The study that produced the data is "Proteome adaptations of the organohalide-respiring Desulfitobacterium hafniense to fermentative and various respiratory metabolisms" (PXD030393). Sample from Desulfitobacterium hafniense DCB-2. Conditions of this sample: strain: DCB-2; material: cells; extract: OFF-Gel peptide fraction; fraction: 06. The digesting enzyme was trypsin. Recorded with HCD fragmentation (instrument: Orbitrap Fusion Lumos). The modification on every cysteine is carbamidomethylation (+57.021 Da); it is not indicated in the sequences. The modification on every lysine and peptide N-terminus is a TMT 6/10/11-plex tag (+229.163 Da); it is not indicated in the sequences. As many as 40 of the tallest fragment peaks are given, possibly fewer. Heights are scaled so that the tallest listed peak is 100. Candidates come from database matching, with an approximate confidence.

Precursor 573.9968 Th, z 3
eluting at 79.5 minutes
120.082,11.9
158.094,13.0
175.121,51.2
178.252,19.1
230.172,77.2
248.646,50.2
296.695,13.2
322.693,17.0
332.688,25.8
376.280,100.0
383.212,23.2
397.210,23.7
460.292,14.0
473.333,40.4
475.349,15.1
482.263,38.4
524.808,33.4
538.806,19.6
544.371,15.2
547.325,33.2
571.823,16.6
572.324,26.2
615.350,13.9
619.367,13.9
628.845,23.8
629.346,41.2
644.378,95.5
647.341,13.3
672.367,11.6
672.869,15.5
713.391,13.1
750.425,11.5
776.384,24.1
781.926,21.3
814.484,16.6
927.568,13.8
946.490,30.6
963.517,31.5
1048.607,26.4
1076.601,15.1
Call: YRDELGIPSTALR (99%)
Mods: only the fixed ones | Chemical formula: C73[13C]4H127N20[15N]O23 | Calculated monoisotopic mass: 1718.9518 Da | Precursor error: +9.7 ppm | Bonds covered: 8 of 12 | Organism: Desulfitobacterium hafniense | Observed mass: 1718.969 Da
Fragment assignments: y1-NH3 (158.094) | y1 (175.121) | cleaved tag (230.172) | y6 2+ (322.693) | b3 2+ (332.688) | b4 2+ (397.210) | y4 (460.292) | b6 2+ (482.263) | b7 2+ (538.806) | y5 (547.325) | y6 (644.378) | b3-NH3 (647.341) | b10-H2O 2+ (672.367) | b10-H2O 2+ isotope (672.869) | b4-NH3 (776.384) | y8 (814.484) | y9 (927.568) | b6-NH3 (946.490) | b6 (963.517) | a7 (1048.607) | b7 (1076.601)